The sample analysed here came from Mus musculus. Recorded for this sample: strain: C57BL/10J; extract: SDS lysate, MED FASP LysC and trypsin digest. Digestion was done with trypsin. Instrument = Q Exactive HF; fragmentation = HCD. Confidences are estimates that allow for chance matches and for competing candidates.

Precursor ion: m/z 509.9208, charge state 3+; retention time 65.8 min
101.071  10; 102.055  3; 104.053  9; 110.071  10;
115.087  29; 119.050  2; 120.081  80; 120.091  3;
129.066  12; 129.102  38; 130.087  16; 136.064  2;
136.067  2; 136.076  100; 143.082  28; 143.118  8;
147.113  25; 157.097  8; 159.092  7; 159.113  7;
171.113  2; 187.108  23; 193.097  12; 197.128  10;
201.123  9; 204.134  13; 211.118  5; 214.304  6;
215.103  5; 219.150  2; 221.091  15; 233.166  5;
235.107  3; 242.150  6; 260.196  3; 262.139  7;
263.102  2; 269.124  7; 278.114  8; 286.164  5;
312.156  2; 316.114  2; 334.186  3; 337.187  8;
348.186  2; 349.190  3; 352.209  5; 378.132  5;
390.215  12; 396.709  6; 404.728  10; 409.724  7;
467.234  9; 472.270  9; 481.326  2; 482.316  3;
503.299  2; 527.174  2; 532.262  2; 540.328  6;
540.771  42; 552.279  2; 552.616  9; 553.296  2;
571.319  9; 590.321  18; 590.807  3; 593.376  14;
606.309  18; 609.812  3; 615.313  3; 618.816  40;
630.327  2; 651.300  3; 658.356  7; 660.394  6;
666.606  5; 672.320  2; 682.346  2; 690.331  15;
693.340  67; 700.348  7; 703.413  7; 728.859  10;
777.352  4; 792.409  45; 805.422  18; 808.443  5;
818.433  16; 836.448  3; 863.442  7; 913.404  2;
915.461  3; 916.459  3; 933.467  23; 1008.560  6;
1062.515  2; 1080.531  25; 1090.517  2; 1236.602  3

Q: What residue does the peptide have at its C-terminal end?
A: Lysine, written K.

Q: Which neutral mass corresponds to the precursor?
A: Neutral mass: 1526.741 Da; formula: (m/z − 1.00728) × 3.

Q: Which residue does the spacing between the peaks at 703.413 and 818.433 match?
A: That is a gap of 115.020, so it matches aspartate (D) (residue mass 115.027).

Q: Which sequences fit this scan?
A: AGYGVFDDITRGEK (prob. 99%)

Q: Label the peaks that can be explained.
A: y1 (147.11), y5 (590.32), y6 (703.41), y6²⁺ (352.21), y7 (818.43), y7²⁺ (409.72), y8 (933.47), y8²⁺ (467.23), y9 (1080.53), y9²⁺ (540.77), y11²⁺ (618.82), y12²⁺ (700.35), y13²⁺ (728.86), b2 (129.07), y1-H2O (129.10), y1-NH3 (130.09), y8-H2O (915.46), y9-H2O (1062.52), y9-NH3²⁺ (532.26), y11-H2O²⁺ (609.81), a2 (101.07), int(GV) (157.10), int(GY-CO) (193.10), int(GY) (221.09), int(FD-CO) (235.11), int(FD) (263.10), int(GYG) (278.11), int(FDD) (378.13), imm(E) (102.06), imm(F) (120.08), imm(Y) (136.08), y8-H2O isotope (916.46)

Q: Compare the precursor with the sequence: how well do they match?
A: Theoretical m/z = 509.9195, thus error = +2.6 ppm.

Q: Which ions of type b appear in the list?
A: b2.

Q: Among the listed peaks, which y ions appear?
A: y1, y5, y6, y7, y8, y9, y11, y12 and y13.

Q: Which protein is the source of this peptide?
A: Alsin (Als2, Q920R0), residues 1155 to 1168.